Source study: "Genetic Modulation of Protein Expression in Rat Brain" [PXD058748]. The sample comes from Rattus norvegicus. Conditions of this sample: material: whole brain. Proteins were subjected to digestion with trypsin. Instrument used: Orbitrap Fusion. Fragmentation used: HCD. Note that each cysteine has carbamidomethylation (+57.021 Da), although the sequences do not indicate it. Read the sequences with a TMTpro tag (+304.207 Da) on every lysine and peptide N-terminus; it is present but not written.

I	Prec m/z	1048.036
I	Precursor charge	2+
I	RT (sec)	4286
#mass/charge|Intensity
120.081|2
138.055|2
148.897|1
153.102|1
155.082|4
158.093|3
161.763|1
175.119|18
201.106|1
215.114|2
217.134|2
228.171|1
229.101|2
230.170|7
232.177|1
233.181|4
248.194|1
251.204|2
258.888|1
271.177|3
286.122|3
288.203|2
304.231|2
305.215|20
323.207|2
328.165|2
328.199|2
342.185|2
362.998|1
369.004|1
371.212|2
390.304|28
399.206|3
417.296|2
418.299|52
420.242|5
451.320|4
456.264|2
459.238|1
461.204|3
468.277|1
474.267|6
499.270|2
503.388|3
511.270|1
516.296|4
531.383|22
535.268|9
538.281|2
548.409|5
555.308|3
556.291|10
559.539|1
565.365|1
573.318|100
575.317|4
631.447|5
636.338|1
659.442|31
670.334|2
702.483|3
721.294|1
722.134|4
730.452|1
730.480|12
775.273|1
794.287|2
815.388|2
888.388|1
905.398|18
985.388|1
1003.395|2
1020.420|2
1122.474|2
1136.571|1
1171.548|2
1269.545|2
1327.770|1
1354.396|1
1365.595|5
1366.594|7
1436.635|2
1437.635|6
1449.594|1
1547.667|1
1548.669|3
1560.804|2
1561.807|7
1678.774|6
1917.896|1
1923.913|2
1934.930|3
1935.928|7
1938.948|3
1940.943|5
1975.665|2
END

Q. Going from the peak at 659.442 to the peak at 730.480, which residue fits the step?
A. For a gap of 71.038, the match is alanine (A), with residue mass 71.037.

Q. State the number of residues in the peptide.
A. 16 residues.

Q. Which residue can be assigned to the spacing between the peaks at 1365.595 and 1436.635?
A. Subtraction gives 71.040, which matches the residue mass of alanine (A) (71.037).

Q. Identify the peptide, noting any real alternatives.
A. LLQAPFTDCGDGPMLR
P(correct): 99%
Could also be: nothing close

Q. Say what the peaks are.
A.
immonium F 120.081
internal GP 155.082
y1-17 158.093
y1 175.119
internal PM-28 201.106
internal PM 229.101
y2-17 271.177
internal GPM 286.122
y2 288.203
cleaved tag 305.215
internal PML 342.185
a1 390.304
internal GPML 399.206
b1 418.299
internal PFTD 461.204
y4-17 499.270
a2 503.388
y4 516.296
b2 531.383
y5-17 556.291
y5 573.318
a3 631.447
b3 659.442
y6-18 670.334
a4 702.483
b4 730.480
y8 905.398
y9-17 1003.395
y9 1020.420
y12 1365.595
y12 isotope 1366.594
y13 1436.635
y14-17 1547.667

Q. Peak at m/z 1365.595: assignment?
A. mz=1365.595; ion=y12; description=the last 12 residues (PFTDCGDGPMLR), charge 1+

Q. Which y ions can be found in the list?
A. y1, y2, y4, y5, y8, y9, y12 and y13.

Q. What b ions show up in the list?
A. b1, b2, b3 and b4.